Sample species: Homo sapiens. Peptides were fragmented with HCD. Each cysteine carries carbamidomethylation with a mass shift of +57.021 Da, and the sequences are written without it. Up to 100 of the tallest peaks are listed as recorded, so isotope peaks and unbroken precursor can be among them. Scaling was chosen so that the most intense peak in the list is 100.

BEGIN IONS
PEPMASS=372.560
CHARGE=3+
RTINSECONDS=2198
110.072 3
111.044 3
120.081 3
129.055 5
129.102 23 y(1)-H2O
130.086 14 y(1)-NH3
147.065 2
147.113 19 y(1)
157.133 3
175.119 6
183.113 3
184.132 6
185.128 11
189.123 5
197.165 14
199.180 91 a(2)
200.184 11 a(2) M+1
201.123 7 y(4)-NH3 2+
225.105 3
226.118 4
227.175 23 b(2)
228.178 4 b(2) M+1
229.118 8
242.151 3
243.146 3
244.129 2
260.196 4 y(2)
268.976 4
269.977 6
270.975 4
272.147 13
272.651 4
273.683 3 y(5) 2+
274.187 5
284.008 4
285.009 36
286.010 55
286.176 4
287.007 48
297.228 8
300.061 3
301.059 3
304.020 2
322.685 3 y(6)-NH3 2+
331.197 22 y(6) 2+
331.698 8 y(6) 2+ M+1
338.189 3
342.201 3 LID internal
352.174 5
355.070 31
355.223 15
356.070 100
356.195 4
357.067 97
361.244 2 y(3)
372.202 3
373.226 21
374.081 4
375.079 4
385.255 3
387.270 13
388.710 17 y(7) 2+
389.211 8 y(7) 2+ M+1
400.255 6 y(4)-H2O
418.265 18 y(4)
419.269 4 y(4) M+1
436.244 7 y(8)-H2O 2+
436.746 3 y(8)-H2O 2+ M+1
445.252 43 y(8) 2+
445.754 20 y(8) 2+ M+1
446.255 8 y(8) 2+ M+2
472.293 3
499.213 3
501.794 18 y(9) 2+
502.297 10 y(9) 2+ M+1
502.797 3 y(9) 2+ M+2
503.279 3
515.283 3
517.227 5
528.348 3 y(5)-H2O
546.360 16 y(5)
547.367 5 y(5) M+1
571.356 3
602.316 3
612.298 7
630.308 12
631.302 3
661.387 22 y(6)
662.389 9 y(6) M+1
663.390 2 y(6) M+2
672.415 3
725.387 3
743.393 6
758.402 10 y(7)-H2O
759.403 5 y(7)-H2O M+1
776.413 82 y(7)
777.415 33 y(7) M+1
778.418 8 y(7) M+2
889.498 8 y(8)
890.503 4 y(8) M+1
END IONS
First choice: LLIDDKGTIK, probability 99%
Mods: none; Elemental formula: C50H90N12O16; Protein match: Cyclin-dependent kinase 1 (CDK1, P06493); Protein positions: 134-143; Organism: Homo sapiens